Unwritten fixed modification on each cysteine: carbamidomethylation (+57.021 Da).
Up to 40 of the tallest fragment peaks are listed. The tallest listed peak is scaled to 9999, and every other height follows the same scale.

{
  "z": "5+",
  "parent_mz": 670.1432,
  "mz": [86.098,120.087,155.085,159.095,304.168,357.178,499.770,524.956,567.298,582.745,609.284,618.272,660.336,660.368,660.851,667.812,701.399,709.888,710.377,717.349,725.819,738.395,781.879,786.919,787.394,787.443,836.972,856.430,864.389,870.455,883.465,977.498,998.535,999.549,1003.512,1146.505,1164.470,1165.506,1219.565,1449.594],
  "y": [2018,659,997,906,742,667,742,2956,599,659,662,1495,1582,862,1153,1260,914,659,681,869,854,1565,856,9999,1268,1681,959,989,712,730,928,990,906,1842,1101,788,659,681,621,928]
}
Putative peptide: DNEDGPQHTVAAVDLLVPGVGELFGGGLREER - 60%
Neutral mass: 3345.680 Da
Fragment assignments: y15^2+ at 786.919 | imm L/I at 86.098 | y12^2+ at 660.336 | y14^2+ at 738.395 | b12^2+ at 618.272 | b13^2+ at 667.812 | y9-NH3 at 1003.512 | y8-NH3 at 856.430 | y19-NH3^2+ at 998.535 | int(AAVD) at 357.178 | b11^2+ at 582.745 | b11 at 1164.470 | y10^2+ at 567.298

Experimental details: The biological source of the sample is Homo sapiens. Deep single-shot proteome profiling of a human induced pluripotent stem cell line using a two-meter monolithic silica C18 capillary column without prefractionation. There are no experimental groups; runs appear to be repeated analyses of three samples. iPSC (585A1) protein digest analysed without prefractionation on a 2-m monolithic silica C18 capillary column, TripleTOF 5600; searched with ProteinPilot, X!Tandem and Comet against UniProt/Swiss-Prot human, 1% FDR. Experimental condition: strain: 585A1 induced pluripotent stem cell line; material: cells. Digested with trypsin. Instrument: TripleTOF 5600.